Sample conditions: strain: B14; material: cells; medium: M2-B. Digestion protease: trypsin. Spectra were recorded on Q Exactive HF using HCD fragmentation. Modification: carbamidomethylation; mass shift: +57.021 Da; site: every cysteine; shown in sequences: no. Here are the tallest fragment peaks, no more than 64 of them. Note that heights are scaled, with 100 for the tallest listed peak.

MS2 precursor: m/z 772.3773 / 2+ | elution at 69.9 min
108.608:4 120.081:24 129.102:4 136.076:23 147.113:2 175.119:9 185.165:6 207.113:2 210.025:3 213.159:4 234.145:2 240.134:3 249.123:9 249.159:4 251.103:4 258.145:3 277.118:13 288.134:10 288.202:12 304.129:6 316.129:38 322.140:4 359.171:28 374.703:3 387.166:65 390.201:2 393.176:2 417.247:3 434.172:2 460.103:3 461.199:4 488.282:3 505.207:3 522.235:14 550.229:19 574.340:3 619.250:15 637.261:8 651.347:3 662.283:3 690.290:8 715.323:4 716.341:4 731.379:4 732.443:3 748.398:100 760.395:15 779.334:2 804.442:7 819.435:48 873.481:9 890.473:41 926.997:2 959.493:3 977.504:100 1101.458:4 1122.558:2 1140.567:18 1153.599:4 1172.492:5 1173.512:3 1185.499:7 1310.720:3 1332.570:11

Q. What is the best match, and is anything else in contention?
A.
#1 QGFAYSAAPYAEIR - almost certain, 99%

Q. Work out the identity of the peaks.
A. 748.398 [y6], 977.504 [y9], 387.166 [b4-NH3], 819.435 [y7], 890.473 [y8], 316.129 [b3-NH3], 120.081 [imm F], 136.076 [imm Y], 550.229 [b5-NH3], 1140.567 [y10], 288.202 [y2], 175.119 [y1], 637.261 [b6-NH3], 304.129 [AYS-H2O internal], 322.140 [AYS internal], 251.103 [YS internal], 731.379 [y6-NH3], 461.199 [PYAE internal], 417.247 [y3], 959.493 [y9-H2O], 488.282 [y4], 651.347 [y5], 240.134 [AAP internal], 1122.558 [y10-H2O], 779.334 [b8-NH3], 393.176 [AYSA internal]

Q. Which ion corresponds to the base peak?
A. m/z 748.398 is identified as y6, representing the last 6 residues (PYAEIR), charge 1+.

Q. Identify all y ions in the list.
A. y1, y2, y3, y4, y5, y6, y7, y8, y9 and y10.

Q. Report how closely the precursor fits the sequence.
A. Compared with the calculated m/z (772.3806), the error amounts to -4.3 ppm.

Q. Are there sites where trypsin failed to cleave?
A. Zero missed sites.